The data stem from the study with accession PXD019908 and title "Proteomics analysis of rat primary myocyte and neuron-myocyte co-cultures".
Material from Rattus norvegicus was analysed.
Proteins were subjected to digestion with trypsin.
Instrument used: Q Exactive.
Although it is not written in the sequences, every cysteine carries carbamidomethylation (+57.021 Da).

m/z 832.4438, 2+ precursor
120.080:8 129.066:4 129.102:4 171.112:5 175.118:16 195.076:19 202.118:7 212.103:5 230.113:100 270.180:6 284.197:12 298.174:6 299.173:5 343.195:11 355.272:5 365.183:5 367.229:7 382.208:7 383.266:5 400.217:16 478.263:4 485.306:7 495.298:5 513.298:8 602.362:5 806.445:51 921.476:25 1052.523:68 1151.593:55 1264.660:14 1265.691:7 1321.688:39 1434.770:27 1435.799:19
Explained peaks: [(175.118, "y1"), (602.362, "y5"), (806.445, "y7"), (921.476, "y8"), (1052.523, "y9"), (1151.593, "y10"), (1264.660, "y11"), (1321.688, "y12"), (1434.770, "y13"), (230.113, "b2"), (343.195, "b3"), (400.217, "b4"), (513.298, "b5"), (212.103, "b2-H2O"), (382.208, "b4-H2O"), (495.298, "b5-H2O"), (202.118, "a2"), (485.306, "a5"), (171.112, "internal-LG"), (270.180, "internal-GLV"), (284.197, "internal-LGL"), (383.266, "internal-LGLV"), (120.080, "Imm-F")]
Likeliest peptide: TQLGLVMDGFNSLLR [confident, 99%]
PTMs: none; Formula: C73H122N20O22S; Precursor mass error: -2.0 ppm; Share of listed intensity explained: 85%; Bond coverage: 9 of 14; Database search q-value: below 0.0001; Protein: Phosphatidylinositol-3-phosphatase SAC1 (Sacm1l, Q9ES21); Precursor neutral mass: 1662.873 Da; Order not shown by the fragments: T1-Q2, G9-F10, N11-L14